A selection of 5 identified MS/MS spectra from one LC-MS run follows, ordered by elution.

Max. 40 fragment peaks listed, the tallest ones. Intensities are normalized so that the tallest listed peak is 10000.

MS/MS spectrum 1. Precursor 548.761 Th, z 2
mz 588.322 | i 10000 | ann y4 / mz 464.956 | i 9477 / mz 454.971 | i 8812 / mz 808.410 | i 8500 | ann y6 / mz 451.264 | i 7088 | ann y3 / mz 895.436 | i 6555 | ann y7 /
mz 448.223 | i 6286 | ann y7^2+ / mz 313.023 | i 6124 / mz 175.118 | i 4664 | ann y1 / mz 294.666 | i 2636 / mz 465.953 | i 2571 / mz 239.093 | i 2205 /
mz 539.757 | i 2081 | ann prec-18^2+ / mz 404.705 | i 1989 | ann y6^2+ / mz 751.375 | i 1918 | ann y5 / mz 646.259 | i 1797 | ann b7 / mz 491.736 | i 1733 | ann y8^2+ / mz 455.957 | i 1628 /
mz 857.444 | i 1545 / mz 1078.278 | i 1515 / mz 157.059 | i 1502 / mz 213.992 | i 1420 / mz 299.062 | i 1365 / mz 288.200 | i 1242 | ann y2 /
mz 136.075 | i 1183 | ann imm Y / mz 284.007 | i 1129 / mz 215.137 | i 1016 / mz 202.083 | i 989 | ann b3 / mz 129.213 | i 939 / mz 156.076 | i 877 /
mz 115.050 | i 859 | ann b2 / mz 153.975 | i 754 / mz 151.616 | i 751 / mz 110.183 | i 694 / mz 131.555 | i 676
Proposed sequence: GGSSGYHYLR (confidence 0.99)

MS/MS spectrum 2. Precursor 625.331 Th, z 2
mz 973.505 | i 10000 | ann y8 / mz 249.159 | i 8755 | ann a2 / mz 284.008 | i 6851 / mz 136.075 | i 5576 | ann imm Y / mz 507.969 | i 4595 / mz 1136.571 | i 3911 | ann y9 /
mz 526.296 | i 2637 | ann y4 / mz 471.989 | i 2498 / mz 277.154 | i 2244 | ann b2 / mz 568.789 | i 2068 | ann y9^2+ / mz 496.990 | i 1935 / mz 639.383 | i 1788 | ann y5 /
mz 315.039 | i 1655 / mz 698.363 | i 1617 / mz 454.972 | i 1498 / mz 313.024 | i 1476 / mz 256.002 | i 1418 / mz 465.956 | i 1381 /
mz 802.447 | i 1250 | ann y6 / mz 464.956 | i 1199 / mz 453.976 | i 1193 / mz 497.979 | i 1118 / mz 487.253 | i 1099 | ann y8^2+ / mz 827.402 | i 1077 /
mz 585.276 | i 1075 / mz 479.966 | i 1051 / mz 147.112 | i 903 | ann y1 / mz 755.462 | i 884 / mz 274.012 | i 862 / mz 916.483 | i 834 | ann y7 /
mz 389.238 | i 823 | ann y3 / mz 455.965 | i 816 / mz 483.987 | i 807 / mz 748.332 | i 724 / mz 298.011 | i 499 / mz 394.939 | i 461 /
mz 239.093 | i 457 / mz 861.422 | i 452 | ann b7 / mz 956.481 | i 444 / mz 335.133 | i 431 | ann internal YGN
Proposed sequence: IYGNYLHLEK (confidence 0.99)

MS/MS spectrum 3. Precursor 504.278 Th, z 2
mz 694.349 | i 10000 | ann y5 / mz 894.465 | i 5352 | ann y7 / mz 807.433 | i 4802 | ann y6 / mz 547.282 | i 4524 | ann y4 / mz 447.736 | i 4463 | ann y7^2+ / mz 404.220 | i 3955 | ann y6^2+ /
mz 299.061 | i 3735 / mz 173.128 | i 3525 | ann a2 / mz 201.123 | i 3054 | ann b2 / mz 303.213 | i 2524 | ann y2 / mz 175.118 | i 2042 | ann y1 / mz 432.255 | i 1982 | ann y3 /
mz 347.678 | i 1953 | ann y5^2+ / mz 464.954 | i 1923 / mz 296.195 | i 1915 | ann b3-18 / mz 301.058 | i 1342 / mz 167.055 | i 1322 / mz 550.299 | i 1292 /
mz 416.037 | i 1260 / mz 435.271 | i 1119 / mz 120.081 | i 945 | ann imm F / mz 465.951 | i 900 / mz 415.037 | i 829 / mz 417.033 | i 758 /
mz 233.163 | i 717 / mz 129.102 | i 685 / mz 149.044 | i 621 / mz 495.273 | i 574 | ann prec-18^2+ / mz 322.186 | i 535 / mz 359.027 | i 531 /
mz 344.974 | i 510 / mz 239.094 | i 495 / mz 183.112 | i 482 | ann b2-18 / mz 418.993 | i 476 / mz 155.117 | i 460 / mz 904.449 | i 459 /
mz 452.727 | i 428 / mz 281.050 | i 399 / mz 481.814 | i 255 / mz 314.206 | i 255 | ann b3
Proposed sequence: LSLFDEKR (confidence 0.99)

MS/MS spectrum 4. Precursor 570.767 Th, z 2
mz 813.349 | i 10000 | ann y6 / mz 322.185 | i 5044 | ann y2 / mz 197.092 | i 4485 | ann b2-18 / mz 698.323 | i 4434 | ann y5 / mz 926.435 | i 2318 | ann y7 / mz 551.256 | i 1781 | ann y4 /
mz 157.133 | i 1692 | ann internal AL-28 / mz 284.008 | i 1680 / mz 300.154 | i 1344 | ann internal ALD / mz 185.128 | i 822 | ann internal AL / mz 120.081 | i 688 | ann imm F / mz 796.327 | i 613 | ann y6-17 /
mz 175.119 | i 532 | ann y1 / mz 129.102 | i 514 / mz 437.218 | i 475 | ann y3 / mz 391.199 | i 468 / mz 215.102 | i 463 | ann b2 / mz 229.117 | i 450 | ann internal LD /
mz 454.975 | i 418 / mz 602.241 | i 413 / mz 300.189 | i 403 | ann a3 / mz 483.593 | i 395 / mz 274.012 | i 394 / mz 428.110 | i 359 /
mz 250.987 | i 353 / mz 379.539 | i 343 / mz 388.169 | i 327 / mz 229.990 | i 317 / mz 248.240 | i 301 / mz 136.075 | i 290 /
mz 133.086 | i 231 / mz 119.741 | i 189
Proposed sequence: [Acetyl]-TALDFNDFR (confidence 0.99)

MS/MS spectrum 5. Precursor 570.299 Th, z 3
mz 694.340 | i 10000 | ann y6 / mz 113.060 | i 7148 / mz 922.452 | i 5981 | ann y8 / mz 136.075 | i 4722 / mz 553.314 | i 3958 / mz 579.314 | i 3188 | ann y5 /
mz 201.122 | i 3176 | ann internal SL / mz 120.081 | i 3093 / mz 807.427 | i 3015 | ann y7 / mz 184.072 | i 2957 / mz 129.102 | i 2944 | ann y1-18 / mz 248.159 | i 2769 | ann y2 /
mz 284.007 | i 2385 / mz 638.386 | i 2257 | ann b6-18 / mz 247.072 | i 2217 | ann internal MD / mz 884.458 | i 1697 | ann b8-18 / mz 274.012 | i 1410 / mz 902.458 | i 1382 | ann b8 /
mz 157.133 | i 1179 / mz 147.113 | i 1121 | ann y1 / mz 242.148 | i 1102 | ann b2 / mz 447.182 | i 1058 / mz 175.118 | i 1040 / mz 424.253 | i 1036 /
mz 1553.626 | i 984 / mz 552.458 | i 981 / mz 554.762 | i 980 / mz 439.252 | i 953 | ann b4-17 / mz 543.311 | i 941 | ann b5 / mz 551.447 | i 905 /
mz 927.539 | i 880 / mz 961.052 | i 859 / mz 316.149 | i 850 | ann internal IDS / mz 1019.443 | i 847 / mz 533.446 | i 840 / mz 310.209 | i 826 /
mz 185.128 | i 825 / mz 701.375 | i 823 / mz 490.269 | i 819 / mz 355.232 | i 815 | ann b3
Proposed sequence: QLLTSLMDIDSLMTK (confidence 0.99)

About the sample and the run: Sample from Homo sapiens. Which fragmentation method? HCD.